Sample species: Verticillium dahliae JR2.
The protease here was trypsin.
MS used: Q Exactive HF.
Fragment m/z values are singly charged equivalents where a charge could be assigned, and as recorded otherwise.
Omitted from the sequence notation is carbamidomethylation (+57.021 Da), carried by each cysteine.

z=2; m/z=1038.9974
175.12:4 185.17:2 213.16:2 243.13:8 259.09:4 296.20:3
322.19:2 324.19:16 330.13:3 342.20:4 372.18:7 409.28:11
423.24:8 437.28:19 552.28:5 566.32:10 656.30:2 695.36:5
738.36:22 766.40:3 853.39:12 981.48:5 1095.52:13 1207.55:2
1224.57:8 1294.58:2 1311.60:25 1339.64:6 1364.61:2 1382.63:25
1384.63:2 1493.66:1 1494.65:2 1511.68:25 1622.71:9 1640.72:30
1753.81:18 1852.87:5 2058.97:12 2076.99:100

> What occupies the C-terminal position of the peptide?
Residue: arginine (R).

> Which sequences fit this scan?
#1 [Gln->pyro-Glu]-QIVIEEASENKDWETFR: high

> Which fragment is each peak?
175.12 y1; 185.17 internal-IV-CO; 213.16 internal-IV; 243.13 internal-IE; 259.09 internal-EE; 296.20 a3; 322.19 y2; 324.19 b3; 330.13 internal-EEA; 342.20 internal-VIE; 372.18 internal-IEE; 409.28 a4; 423.24 y3; 437.28 b4; 552.28 y4; 566.32 b5; 656.30 y10++; 695.36 b6; 738.36 y5; 766.40 b7; 853.39 y6; 981.48 y7; 1095.52 y8; 1224.57 y9; 1294.58 y10-NH3; 1311.60 y10; 1339.64 b12; 1364.61 y11-H2O; 1382.63 y11; 1493.66 y12-H2O; 1494.65 y12-NH3; 1511.68 y12; 1622.71 y13-H2O; 1640.72 y13; 1753.81 y14; 1852.87 y15; 2076.99 precursor

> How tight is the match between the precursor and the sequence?
From the calculated m/z, 1038.9973, an error of +0.1 ppm follows.

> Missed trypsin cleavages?
1 (after K11).